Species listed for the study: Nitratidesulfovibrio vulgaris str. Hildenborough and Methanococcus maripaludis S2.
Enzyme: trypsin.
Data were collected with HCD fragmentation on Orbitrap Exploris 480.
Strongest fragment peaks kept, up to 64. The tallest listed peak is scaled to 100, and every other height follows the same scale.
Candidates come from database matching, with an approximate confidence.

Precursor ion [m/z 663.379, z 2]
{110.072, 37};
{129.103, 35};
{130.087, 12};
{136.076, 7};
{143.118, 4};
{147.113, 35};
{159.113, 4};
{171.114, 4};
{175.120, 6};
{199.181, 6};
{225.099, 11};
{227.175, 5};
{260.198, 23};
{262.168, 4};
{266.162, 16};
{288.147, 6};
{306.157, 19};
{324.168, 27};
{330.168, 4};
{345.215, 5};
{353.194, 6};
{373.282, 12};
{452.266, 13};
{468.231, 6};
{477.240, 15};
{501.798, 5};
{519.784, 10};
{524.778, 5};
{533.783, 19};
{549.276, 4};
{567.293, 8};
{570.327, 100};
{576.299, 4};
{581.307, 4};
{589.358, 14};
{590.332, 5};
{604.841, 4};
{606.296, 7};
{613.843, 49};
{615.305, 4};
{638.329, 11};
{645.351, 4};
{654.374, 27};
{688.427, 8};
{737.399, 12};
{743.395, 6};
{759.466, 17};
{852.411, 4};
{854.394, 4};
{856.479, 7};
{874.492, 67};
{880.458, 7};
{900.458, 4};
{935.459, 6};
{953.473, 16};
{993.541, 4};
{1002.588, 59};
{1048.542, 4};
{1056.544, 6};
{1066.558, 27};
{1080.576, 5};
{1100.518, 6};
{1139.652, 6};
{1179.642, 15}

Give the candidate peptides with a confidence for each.
VSHKDAVSELLK
Assignment confidence: 0.99

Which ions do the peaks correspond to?
m/z 147.113: y1
m/z 260.198: y2
m/z 373.282: y3
m/z 589.358: y5
m/z 688.427: y6
m/z 759.466: y7
m/z 874.492: y8
m/z 1002.588: y9
m/z 501.798: y9²⁺
m/z 1139.652: y10
m/z 570.327: y10²⁺
m/z 613.843: y11²⁺
m/z 324.168: b3
m/z 452.266: b4
m/z 567.293: b5
m/z 638.329: b6
m/z 737.399: b7
m/z 953.473: b9
m/z 477.240: b9²⁺
m/z 1066.558: b10
m/z 533.783: b10²⁺
m/z 1179.642: b11
m/z 129.103: y1-H2O
m/z 130.087: y1-NH3
m/z 856.479: y8-H2O
m/z 604.841: y11-H2O²⁺
m/z 306.157: b3-H2O
m/z 549.276: b5-H2O
m/z 935.459: b9-H2O
m/z 468.231: b9-H2O²⁺
m/z 1048.542: b10-H2O
m/z 524.778: b10-H2O²⁺
m/z 159.113: a2
m/z 654.374: precursor-H2O²⁺
m/z 143.118: internal AV-CO
m/z 171.114: internal AV
m/z 199.181: internal LL-CO
m/z 225.099: internal SH
m/z 227.175: internal LL
m/z 266.162: internal HK
m/z 330.168: internal SEL
m/z 353.194: internal SHK
m/z 110.072: immonium H

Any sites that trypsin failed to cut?
The number of missed sites is 1: after K4.

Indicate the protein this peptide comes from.
Formylmethanofuran dehydrogenase subunit E (HNP86_001256, A0A7J9NUY0, Methanococcus maripaludis), residues 133 to 144; the same sequence is also encoded elsewhere (other genes: 6).

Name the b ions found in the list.
b3, b4, b5, b6, b7, b9, b10 and b11.

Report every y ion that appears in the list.
y1, y2, y3, y5, y6, y7, y8, y9, y10 and y11.